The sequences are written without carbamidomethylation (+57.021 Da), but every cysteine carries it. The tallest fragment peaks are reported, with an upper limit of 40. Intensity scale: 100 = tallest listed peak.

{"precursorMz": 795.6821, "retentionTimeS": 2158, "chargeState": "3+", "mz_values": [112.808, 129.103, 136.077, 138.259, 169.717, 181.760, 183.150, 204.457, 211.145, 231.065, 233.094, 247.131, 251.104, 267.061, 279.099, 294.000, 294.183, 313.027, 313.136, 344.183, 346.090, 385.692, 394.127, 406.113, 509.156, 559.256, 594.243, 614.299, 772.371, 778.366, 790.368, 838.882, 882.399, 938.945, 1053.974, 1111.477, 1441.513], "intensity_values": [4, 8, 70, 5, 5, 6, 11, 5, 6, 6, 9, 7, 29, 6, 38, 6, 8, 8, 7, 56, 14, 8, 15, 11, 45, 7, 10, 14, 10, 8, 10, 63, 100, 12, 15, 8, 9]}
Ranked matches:
* YDDDISPSEDKDTDSTKEPLD, highly likely
Modified residues: none
Chemical formula: C98H149N23O46
Precursor error: +9.1 ppm
Explained intensity: 78%
Protein's organism: Homo sapiens
Order not fixed by the main ion series: S8-E18, L20-D21
What each peak is: imm Y (136.077), int PL-CO (183.150), int PL (211.145), int DD (231.065), y2 (247.131), a2 (251.104), b2 (279.099), y3 (344.183), int DDD (346.090), b3 (394.127), b4 (509.156), y7-NH3 (772.371), y14++ (790.368), y15++ (838.882), y16++ (882.399), y17++ (938.945), y19++ (1053.974), y20++ (1111.477)

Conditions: The sample was sourced from Homo sapiens. The data were collected using HCD fragmentation.